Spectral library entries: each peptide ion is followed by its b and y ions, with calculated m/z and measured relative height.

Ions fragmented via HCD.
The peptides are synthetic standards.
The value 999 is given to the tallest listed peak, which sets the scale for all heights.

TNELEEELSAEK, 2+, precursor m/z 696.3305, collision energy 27
[147.113,80] (y1)
[216.098,809] (b2)
[276.155,70] (y2)
[345.140,829] (b3)
[347.193,140] (y3)
[434.225,340] (y4)
[458.225,170] (b4)
[547.309,180] (y5)
[587.267,70] (b5)
[588.785,20] (y10^2)
[645.807,30] (y11^2)
[676.351,220] (y6)
[716.310,20] (b6)
[805.394,559] (y7)
[845.352,30] (b7)
[934.436,999] (y8)
[958.436,20] (b8)
[1047.520,609] (y9)
[1176.563,470] (y10)
[1290.606,20] (y11)

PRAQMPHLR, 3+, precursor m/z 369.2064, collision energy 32
[175.119,509] (y1)
[213.135,639] (y3^2)
[227.132,260] (b4^2)
[254.161,160] (b2)
[261.661,210] (y4^2)
[288.203,370] (y2)
[292.652,20] (b5^2)
[325.198,120] (b3)
[327.181,20] (y5^2)
[341.179,20] (b6^2)
[409.708,10] (b7^2)
[425.262,879] (y3)
[453.257,999] (b4)
[504.780,20] (y8^2)
[522.315,959] (y4)
[584.297,220] (b5)
[653.355,50] (y5)

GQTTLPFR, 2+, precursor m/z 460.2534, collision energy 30
[175.119,210] (y1)
[186.087,340] (b2)
[266.666,30] (y4^2)
[287.135,80] (b3)
[322.187,50] (y2)
[419.240,879] (y3)
[532.324,330] (y4)
[633.372,509] (y5)
[734.420,999] (y6)

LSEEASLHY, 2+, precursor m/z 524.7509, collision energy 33
[182.081,40] (y1)
[201.123,280] (b2)
[295.650,20] (y5^2)
[319.140,999] (y2)
[330.166,20] (b3)
[432.224,140] (y3)
[459.209,40] (b4)
[519.256,240] (y4)
[530.246,20] (b5)
[590.293,390] (y5)
[617.278,20] (b6)
[719.336,300] (y6)
[848.378,390] (y7)
[935.411,689] (y8)

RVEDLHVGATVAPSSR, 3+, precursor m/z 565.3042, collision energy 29
[175.119,20] (y1)
[223.622,10] (y4^2)
[375.698,999] (b6^2)
[385.219,10] (b3)
[425.233,240] (b7^2)
[446.236,200] (y4)
[453.743,260] (b8^2)
[472.762,10] (y10^2)
[489.262,210] (b9^2)
[500.246,360] (b4)
[517.273,280] (y5)
[539.786,140] (b10^2)
[541.291,50] (y11^2)
[589.320,70] (b11^2)
[597.833,150] (y12^2)
[613.330,380] (b5)
[616.341,190] (y6)
[624.838,80] (b12^2)
[717.389,190] (y7)
[750.389,210] (b6)
[788.426,110] (y8)
[845.448,569] (y9)
[944.516,160] (y10)

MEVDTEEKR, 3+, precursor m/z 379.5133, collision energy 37
[175.119,999] (y1)
[261.090,140] (b2)
[281.153,20] (y4^2)
[303.214,899] (y2)
[331.677,210] (y5^2)
[389.190,90] (y6^2)
[432.257,599] (y3)
[438.725,10] (y7^2)
[561.299,500] (y4)
[662.347,749] (y5)
[777.374,939] (y6)
[876.442,40] (y7)

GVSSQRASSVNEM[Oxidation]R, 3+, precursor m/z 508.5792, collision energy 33
[157.097,190] (b2)
[175.119,24] (y1)
[244.129,24] (b3)
[322.154,59] (y2)
[387.199,12] (b8^2)
[451.197,24] (y3)
[459.220,24] (b5)
[533.259,24] (y9^2)
[565.240,107] (y4)
[597.288,83] (y10^2)
[640.804,166] (y11^2)
[664.308,24] (y5)
[675.309,95] (b13^2)
[684.320,999] (y12^2)
[751.340,24] (y6)
[773.390,12] (b8)
[860.422,36] (b9)

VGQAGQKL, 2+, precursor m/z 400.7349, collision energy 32
[132.102,130] (y1)
[157.097,230] (b2)
[260.197,529] (y2)
[285.156,240] (b3)
[356.193,50] (b4)
[388.255,70] (y3)
[445.277,340] (y4)
[516.314,480] (y5)
[644.373,90] (y6)
[701.394,999] (y7)

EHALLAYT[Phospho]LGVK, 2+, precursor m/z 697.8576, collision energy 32
[147.113,180] (y1)
[246.181,50] (y2)
[267.109,999] (b2)
[303.203,170] (y3)
[338.146,819] (b3)
[416.287,190] (y4)
[451.230,320] (b4)
[564.314,190] (b5)
[633.336,80] (y11^2)
[635.351,120] (b6)
[760.364,50] (y6)
[798.414,40] (b7)
[831.401,200] (y7)
[944.485,160] (y8)
[1057.569,160] (y9)
[1128.606,200] (y10)

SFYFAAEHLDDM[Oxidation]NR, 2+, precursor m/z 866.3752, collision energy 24
[175.119,80] (y1)
[235.108,360] (b2)
[289.162,40] (y2)
[398.171,679] (b3)
[436.197,519] (y3)
[458.701,80] (y7^2)
[523.222,40] (y8^2)
[545.239,200] (b4)
[551.224,400] (y4)
[558.741,200] (y9^2)
[594.259,360] (y10^2)
[616.277,280] (b5)
[666.251,480] (y5)
[667.793,759] (y11^2)
[687.314,200] (b6)
[749.325,999] (y12^2)
[779.335,559] (y6)
[816.356,200] (b7)
[822.859,80] (y13^2)
[916.394,959] (y7)
[953.415,360] (b8)
[1045.437,599] (y8)
[1066.499,240] (b9)
[1116.474,679] (y9)
[1181.526,240] (b10)
[1187.511,480] (y10)
[1296.553,280] (b11)
[1334.579,240] (y11)
[1497.643,80] (y12)

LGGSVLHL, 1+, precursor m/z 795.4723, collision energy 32
[228.134,40] (b3)
[269.161,999] (y2)
[315.166,110] (b4)
[382.245,280] (y3)
[414.235,170] (b5)
[481.313,60] (y4)
[527.319,40] (b6)
[625.367,30] (y6)
[664.378,320] (b7)
[682.388,140] (y7)

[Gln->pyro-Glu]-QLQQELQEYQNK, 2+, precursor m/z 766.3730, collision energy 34
[147.113,180] (y1)
[225.123,230] (b2)
[261.156,490] (y2)
[353.182,999] (b3)
[389.214,210] (y3)
[481.241,410] (b4)
[552.278,390] (y4)
[610.283,539] (b5)
[681.320,350] (y5)
[723.367,40] (b6)
[809.379,270] (y6)
[922.463,340] (y7)
[980.468,40] (b8)
[1051.505,180] (y8)
[1179.564,80] (y9)